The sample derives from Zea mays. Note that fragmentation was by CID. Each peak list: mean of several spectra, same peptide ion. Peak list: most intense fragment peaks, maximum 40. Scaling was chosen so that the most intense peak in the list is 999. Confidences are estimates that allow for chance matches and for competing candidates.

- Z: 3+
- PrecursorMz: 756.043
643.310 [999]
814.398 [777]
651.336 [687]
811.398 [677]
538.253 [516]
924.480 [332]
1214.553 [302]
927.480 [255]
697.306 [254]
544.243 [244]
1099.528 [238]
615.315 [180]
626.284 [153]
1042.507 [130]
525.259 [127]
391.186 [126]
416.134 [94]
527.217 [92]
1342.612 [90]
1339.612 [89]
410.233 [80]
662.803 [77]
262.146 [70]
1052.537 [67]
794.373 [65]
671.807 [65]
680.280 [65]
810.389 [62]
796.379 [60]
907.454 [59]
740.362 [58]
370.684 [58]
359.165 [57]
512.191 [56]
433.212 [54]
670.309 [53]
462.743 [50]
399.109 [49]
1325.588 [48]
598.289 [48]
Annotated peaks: 262.146 [y2], 391.186 [y3], 538.253 [y4], 651.336 [y5], 814.398 [y6], 927.480 [y7], 1042.507 [y8], 1099.528 [y9], 1214.553 [y10], 1342.612 [y11], 671.807 [y11++], 359.165 [b3], 544.243 [b5], 643.310 [b6], 740.362 [b7], 811.398 [b8], 924.480 [b9], 1052.537 [b10], 1339.612 [b13], 1325.588 [y11-NH3], 662.803 [y11-H2O++], 527.217 [b5-NH3], 626.284 [b6-NH3], 794.373 [b8-NH3], 907.454 [b9-NH3], 615.315 [a6], 410.233 [internal PALQ], 416.134 [internal QDGD], 525.259 [internal PALQD]
Likeliest peptide: NPFGQVPALQDGDLYLFESR (99%)
Modified residues: none
Chemical formula: C103H152N26O32
Explained intensity: 89%
Protein's organism: Zea mays